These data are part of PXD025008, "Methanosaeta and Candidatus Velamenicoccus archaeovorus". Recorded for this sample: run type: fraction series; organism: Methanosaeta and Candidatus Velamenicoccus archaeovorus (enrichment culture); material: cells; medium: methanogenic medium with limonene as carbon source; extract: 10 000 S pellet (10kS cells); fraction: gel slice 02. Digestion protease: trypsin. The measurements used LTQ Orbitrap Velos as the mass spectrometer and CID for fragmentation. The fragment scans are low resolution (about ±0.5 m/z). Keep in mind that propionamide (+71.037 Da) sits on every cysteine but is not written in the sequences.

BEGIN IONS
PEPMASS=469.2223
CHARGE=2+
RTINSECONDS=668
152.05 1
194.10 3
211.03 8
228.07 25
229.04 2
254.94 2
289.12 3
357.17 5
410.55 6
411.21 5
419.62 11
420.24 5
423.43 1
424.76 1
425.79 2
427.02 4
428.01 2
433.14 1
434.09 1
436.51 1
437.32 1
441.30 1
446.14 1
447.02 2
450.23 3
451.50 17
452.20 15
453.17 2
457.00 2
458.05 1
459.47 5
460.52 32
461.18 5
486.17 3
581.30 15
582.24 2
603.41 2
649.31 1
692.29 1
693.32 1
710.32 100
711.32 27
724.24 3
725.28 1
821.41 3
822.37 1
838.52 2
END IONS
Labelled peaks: y5 710.32, p-H2O++ 460.52, y5 M+1 711.32, b2 228.07, y3 452.20, y4 581.30, y6++ 419.62, b2-NH3 211.03, b3 357.17, y6-NH3 821.41, y2 289.12, b4 486.17, y4 M+1 582.24, y3 M+1 453.17, y6-NH3 M+1 822.37
Rank 1: VQEEYNR
Probability correct: 99%
Formula: C39H60N12O15; Precursor mass error: -0.1 ppm; Intensity explained: 74%; Bond coverage: 5 of 6; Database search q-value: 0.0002; Residues whose order the peaks leave open: N6-R7